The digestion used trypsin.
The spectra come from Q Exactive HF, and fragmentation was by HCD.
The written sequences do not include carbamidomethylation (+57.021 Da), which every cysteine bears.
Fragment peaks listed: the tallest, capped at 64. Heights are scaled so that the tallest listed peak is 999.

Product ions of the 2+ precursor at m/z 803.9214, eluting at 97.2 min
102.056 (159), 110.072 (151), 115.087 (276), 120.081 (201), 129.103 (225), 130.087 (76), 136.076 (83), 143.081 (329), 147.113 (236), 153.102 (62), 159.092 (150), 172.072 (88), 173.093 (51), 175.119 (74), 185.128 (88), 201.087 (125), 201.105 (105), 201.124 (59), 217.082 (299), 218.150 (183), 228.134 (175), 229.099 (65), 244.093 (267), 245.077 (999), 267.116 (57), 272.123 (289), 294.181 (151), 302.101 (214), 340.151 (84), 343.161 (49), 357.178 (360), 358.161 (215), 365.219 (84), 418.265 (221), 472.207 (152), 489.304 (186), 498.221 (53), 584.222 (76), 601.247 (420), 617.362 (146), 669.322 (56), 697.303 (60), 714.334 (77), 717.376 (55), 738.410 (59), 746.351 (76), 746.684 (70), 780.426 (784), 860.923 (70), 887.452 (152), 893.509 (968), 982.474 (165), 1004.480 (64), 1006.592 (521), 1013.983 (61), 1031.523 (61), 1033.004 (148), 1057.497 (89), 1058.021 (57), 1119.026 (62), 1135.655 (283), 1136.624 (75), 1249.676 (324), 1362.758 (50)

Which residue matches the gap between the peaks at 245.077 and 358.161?
The difference is 113.084, which corresponds to leucine or isoleucine (L/I), residue mass 113.084.

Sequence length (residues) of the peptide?
Length: 14 residues.

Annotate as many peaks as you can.
102.056 is immonium E, 129.103 is y1-H2O, 130.087 is y1-NH3, 136.076 is immonium Y, 147.113 is y1, 185.128 is IA internal, 201.124 is y2-NH3, 217.082 is a2, 218.150 is y2, 228.134 is LN internal, 244.093 is NE internal, 245.077 is b2, 340.151 is b3-H2O, 357.178 is ELN internal, 358.161 is b3, 418.265 is y4, 472.207 is b4, 489.304 is y5, 584.222 is b5-NH3, 601.247 is b5, 617.362 is y6, 697.303 is b6-NH3, 714.334 is b6, 780.426 is y7, 893.509 is y8, 1006.592 is y9, 1249.676 is y11, 1362.758 is y12

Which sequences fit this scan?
{"DELNEIIYQASIAK": 0.99}